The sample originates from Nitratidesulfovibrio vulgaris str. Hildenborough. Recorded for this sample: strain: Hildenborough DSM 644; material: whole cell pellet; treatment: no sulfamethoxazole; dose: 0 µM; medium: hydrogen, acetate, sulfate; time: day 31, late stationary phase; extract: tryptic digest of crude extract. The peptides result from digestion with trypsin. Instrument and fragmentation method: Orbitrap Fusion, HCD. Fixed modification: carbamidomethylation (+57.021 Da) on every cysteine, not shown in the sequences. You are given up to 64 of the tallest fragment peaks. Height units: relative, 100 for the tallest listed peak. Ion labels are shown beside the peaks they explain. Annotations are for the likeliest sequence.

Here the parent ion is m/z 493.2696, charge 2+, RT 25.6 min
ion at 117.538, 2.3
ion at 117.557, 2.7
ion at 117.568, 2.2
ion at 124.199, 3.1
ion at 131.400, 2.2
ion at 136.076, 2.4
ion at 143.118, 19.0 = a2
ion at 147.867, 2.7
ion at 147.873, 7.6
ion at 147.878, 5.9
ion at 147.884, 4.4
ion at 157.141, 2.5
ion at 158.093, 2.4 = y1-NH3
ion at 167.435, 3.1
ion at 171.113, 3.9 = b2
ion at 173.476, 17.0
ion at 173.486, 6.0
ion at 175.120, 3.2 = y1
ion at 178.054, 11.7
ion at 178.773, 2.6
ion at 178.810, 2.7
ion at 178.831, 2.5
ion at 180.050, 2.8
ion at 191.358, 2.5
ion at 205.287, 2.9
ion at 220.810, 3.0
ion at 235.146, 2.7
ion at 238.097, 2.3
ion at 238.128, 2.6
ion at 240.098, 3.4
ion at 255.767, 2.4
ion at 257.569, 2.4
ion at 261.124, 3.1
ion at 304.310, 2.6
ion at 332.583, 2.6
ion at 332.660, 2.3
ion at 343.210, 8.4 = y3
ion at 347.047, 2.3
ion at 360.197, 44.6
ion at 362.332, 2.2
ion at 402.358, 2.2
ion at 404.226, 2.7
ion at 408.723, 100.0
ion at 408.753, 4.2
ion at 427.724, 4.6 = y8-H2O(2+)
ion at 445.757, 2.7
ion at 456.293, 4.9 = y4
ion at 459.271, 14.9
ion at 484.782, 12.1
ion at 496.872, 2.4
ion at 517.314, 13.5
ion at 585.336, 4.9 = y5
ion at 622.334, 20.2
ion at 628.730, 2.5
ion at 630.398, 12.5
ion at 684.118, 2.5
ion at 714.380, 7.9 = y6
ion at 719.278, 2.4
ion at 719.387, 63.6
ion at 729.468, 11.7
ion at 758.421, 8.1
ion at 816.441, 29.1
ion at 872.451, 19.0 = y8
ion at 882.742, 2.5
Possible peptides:
* IGTEELPAR, probability 90%
Bonds covered: 7 of 8
Precursor neutral mass: 984.525 Da
Specificity: one end was not made by the enzyme
Order not shown by the fragments: P7-A8